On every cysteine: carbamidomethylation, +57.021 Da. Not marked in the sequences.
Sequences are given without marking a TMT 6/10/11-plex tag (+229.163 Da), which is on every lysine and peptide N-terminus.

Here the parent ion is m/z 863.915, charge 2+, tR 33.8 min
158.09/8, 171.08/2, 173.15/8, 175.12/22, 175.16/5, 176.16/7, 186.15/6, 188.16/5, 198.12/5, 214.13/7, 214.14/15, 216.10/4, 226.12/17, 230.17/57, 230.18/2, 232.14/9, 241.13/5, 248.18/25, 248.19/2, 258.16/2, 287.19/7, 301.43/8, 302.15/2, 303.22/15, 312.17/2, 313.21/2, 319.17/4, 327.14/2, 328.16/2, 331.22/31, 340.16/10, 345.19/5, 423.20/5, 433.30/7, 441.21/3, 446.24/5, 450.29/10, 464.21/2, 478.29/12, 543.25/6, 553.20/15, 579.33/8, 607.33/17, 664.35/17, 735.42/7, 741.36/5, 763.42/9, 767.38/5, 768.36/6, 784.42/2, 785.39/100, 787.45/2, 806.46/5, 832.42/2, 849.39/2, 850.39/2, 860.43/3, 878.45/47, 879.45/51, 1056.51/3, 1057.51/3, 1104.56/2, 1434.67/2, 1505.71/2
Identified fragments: y1 (175.12) | y7 (849.39) | b1 (331.22) | b2 (478.29) | b3 (607.33) | b4 (664.35) | b5 (763.42) | b6 (878.45) | y1-NH3 (158.09) | y2-CH4SO (258.16) | y3-CH4SO (345.19) | y4-CH4SO (446.24) | y7-CH4SO (785.39) | y10-CH4SO (1056.51) | b6-H2O (860.43) | a1 (303.22) | a2 (450.29) | a3 (579.33) | a5 (735.42) | internal-PQN (340.16) | internal-PQNT (441.21) | tag ion (230.17) | b6 isotope (879.45)
Proposed sequence: TFEGVDPQNTSM[+15.9949]R - very high, 99%
Modified residues: oxidation on M12 | Chemical formula: C69[13C]4H116N19[15N]O26S | Matched intensity: 66% | Cleavages seen: 7 of 12

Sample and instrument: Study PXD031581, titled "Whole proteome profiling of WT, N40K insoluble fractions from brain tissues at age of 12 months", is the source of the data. This sample is of Mus musculus origin. Sample conditions: run type: fraction series; material: hippocampus; time: 12 months of age; extract: RIPA-insoluble fraction (8 M urea, 2% SDS); tmt mix: wild type and N40K transgenic; fraction: 34. The protease here was trypsin. The spectra come from Q Exactive HF, and fragmentation was by HCD.